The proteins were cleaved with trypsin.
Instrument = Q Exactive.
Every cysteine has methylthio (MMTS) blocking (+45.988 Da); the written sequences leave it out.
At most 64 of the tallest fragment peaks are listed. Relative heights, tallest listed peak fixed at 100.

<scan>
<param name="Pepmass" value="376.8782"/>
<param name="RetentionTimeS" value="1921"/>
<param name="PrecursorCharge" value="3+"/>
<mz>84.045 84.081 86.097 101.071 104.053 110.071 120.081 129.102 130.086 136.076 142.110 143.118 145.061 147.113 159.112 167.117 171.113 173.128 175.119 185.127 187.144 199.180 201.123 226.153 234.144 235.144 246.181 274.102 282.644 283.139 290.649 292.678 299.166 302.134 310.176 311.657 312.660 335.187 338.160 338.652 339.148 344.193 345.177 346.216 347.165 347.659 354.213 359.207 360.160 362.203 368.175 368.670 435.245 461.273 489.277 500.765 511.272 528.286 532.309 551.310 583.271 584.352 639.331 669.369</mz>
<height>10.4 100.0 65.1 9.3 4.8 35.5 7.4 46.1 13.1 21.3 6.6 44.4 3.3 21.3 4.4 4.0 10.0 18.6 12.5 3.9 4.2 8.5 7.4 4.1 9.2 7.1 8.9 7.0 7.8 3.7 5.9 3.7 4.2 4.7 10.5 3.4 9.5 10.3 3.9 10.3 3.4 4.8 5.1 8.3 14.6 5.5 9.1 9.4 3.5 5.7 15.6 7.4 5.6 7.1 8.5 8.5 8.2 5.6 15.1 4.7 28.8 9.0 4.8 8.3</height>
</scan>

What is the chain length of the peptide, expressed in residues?
Residues: 10.

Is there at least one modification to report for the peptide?
No, none.

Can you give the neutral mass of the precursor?
Take the m/z, subtract 1.00728, multiply what remains by 3, and you get 1127.613 Da.

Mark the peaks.
147.113 -> y1 | 234.144 -> y2 | 362.203 -> y3 | 461.273 -> y4 | 532.309 -> y5 | 669.369 -> y6 | 335.187 -> y6 2+ | 435.245 -> y8 2+ | 500.765 -> y9 2+ | 299.166 -> b5 2+ | 129.102 -> y1-H2O | 130.086 -> y1-NH3 | 344.193 -> y3-H2O | 345.177 -> y3-NH3 | 290.649 -> b5-NH3 2+ | 84.045 -> immonium Q-NH3 | 84.081 -> immonium K-NH3 | 86.097 -> immonium L/I | 101.071 -> immonium Q | 104.053 -> immonium M | 110.071 -> immonium H

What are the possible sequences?
KMSLHAVQSK
Confidence: very strong

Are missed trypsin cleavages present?
Yes: after K1 (1 in all).